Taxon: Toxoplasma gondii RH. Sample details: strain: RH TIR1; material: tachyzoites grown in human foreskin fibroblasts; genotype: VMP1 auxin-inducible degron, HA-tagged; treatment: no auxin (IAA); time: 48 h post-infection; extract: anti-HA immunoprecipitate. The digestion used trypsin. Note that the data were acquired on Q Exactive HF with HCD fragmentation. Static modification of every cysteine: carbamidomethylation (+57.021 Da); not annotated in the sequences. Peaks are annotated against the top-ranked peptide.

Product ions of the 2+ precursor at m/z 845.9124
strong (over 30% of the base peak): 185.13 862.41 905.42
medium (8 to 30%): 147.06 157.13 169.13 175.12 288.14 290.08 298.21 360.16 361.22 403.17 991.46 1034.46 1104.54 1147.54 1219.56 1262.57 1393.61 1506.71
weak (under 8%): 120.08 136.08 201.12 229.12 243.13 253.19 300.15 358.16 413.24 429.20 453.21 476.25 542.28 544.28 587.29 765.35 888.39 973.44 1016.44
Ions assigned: none
Suggested sequence: unknown
Neutral mass: 1689.810 Da